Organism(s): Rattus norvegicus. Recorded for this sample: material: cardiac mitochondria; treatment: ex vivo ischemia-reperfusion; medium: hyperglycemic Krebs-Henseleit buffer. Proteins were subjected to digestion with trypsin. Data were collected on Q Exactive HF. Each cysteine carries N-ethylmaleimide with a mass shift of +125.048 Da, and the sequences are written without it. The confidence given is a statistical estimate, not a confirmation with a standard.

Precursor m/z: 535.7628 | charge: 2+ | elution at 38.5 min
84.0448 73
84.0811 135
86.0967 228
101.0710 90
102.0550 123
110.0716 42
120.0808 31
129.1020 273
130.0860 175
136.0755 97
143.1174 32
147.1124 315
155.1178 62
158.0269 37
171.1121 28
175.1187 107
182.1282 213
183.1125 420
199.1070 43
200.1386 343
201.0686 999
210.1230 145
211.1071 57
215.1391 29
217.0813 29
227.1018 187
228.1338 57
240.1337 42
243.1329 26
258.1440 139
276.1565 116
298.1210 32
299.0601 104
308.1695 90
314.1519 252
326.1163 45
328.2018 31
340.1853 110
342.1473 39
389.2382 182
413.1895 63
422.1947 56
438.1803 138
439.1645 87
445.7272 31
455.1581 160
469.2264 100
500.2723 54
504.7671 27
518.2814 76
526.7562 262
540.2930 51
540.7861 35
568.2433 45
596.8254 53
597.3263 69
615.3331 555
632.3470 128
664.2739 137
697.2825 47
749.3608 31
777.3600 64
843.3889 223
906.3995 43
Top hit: QVCPELEK 99%
Mods: only the fixed ones
Backbone bonds with an ion: 6 of 7
Protein match: Medium-chain acyl-CoA ligase ACSF2, mitochondrial (Acsf2, Q499N5)
Protein's organism: Rattus norvegicus
Fragment assignments:
* 84.0448 = immonium E-H2O
* 84.0811 = immonium K-NH3
* 86.0967 = immonium L/I
* 101.0710 = a1
* 102.0550 = immonium E
* 129.1020 = y1-H2O
* 130.0860 = y1-NH3
* 147.1124 = y1
* 199.1070 = int(PE-CO)
* 200.1386 = a2
* 210.1230 = b2-H2O
* 211.1071 = b2-NH3
* 215.1391 = int(EL-CO)
* 227.1018 = int(PE)
* 228.1338 = b2
* 243.1329 = int(EL)
* 258.1440 = y2-H2O
* 276.1565 = y2
* 298.1210 = int(CP-CO)
* 308.1695 = y5(2+)
* 326.1163 = int(CP)
* 340.1853 = int(PEL)
* 389.2382 = y3
* 413.1895 = y6-H2O(2+)
* 422.1947 = y6(2+)
* 438.1803 = b3-H2O
* 439.1645 = b3-NH3
* 455.1581 = int(CPE)
* 469.2264 = int(PELE)
* 500.2723 = y4-H2O
* 518.2814 = y4
* 526.7562 = parent-H2O(2+)
* 568.2433 = int(CPEL)
* 597.3263 = y5-H2O
* 615.3331 = y5
* 664.2739 = b5-H2O
* 777.3600 = b6-H2O
* 843.3889 = y6
* 906.3995 = b7-H2O